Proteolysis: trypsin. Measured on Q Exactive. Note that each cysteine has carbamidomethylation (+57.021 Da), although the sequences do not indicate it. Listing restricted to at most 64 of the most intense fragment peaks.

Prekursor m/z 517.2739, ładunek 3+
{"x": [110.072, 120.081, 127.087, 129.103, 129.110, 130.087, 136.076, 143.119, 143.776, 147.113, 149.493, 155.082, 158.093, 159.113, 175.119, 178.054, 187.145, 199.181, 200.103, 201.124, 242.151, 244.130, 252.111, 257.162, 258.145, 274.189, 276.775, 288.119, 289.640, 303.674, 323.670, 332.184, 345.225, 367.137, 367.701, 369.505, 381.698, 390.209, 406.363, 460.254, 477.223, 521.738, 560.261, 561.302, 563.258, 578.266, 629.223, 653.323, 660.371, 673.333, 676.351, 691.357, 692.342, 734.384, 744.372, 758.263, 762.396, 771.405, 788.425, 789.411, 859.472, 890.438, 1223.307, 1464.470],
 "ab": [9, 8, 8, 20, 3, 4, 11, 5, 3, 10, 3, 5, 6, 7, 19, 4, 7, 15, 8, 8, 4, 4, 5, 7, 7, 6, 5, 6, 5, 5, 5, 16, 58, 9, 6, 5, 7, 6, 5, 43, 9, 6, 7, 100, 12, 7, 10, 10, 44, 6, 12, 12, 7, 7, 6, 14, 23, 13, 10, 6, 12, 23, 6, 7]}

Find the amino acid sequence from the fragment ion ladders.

Precursor: m/z 517.2739; charge: 3+; neutral mass: 1548.800 Da.

For the y series, read from the C-terminus and start from water plus a proton (19.018):
y1 175.119: +156.101 = R
y2 274.189: +99.070 = V
y3 345.225: +71.036 = A
y4 460.254: +115.029 = D
y5 561.302: +101.048 = T
y6 660.371: +99.069 = V
y7 788.425: +128.054 = Q
y8 859.472: +71.047 = A
Beyond the last y ion, up to the whole peptide (MH+): 690.34 = residues left unassigned

b ladder, read from the N-terminal end, beginning with a proton (1.007):
b2 155.082: +154.075 = a gap (could be G + P, in either order)
b? 477.223: +322.141 = residues left unassigned
b? 578.266: +101.043 = T
b? 691.357: +113.091 = L/I
b? 762.396: +71.039 = A
b? 890.438: +128.042 = Q

Combined: <gap 154.075><gap 322.141>TLAQVTDAVR. These steps give only the mass of each gap. Read L as L or I.

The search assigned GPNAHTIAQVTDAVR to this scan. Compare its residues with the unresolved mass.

- GP: calculated 154.074, observed 154.075
- NAH: calculated 322.139, observed 322.141
Total: 1548.801 Da calculated, 1548.800 Da from the precursor.

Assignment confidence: near certain, 99%
Peak assignments:
y1	175.119
y2	274.189
y3	345.225
y4	460.254
y5	561.302
y6	660.371
y7	788.425
y8	859.472
b2	155.082
b5	477.223
b6	578.266
b6²⁺	289.640
b7	691.357
b8	762.396
b8²⁺	381.698
b9	890.438
y1-NH3	158.093
y2-NH3	257.162
y7-NH3	771.405
b6-H2O	560.261
b7-H2O	673.333
b8-H2O	744.372
a2	127.087
AQ internal	200.103
VT internal	201.124
TDA internal	288.119
immonium H	110.072